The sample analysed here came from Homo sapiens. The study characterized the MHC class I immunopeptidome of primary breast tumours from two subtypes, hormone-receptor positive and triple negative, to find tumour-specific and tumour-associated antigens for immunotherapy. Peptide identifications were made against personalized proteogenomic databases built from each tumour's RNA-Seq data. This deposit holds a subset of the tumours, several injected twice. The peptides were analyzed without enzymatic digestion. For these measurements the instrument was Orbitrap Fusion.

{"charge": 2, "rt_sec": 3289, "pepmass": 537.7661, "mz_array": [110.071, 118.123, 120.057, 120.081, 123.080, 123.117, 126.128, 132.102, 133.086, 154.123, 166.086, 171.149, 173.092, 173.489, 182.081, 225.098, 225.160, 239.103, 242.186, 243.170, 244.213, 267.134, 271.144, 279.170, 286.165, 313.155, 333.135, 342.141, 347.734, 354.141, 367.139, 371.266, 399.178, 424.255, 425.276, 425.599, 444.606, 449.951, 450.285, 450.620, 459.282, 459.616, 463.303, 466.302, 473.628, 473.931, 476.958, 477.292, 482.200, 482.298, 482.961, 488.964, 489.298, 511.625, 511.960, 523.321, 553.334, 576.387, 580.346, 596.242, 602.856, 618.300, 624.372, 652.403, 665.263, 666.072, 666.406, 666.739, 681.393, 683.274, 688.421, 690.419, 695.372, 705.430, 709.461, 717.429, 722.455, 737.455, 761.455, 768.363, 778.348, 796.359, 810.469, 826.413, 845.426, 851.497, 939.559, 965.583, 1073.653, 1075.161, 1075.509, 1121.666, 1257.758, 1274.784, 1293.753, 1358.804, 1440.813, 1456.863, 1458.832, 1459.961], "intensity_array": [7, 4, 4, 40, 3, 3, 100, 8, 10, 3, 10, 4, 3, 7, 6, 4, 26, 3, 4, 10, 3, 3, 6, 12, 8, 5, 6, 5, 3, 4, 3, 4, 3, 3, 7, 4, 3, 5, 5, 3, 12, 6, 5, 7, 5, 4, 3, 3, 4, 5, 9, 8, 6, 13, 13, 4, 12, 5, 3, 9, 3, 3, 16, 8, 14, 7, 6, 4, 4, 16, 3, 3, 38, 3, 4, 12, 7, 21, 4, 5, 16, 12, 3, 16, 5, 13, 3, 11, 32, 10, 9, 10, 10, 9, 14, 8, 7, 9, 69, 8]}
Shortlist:
* SHEQNSLFL - 0.99
Calculated mass: 1073.5142 Da | Mass error: +3.2 ppm | Share of listed intensity explained: 17% | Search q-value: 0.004 | Species: Homo sapiens | Stretches of unproven order: S1-H2
Fragment matches:
  120.08 imm. F
  778.35 b7-H2O
  683.27 b6
  665.26 b6-H2O
  796.36 b7
  279.17 y2
  596.24 b5
  132.10 y1
  110.07 imm. H
  333.14 b6-H2O 2+
  768.36 a7
  342.14 b6 2+
  225.10 b2
  354.14 b3
  482.20 b4